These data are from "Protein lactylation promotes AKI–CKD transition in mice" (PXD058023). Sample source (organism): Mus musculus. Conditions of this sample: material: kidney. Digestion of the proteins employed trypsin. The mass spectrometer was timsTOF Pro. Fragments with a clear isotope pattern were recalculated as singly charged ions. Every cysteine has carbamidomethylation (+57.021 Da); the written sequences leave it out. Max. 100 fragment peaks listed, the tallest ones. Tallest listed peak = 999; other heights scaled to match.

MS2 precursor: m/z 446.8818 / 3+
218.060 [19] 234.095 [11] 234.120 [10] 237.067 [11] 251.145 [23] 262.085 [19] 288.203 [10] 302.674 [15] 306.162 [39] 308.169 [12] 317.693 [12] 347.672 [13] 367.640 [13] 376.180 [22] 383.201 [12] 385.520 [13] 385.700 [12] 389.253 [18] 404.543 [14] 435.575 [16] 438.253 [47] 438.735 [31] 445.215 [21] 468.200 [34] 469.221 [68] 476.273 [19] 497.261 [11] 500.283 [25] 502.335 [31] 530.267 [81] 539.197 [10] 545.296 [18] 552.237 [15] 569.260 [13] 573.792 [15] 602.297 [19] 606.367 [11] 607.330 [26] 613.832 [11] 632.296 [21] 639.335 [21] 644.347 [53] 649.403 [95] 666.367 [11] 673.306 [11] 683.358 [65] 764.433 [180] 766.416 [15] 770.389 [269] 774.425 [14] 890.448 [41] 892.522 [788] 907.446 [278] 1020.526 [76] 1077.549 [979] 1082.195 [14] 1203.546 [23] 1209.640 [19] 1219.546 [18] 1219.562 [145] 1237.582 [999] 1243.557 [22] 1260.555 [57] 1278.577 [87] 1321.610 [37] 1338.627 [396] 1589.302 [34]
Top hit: TCGIHSK(+86.04)YMR
ID confidence: fairly high
Modifications: hydroxyisobutyrylation on K7 | Molecular formula: C56H91N17O17S2 | Precursor mass error: +1.2 ppm | Bonds covered: 8 of 9 | Species: Mus musculus | Neutral mass: 1337.624 Da
Ions assigned: 306.162 y2, 469.221 y3, 683.358 y4, 770.389 y5, 385.700 y5++, 907.446 y6, 1020.526 y7, 1077.549 y8, 1237.582 y9, 262.085 b2, 569.260 b5, 445.215 y6-H2O++, 530.267 y8-H2O++, 1219.562 y9-H2O, 234.095 a2, 1338.627 parent, 218.060 internal CG, 468.200 internal CGIH, 602.297 internal HSK(+86.04)Y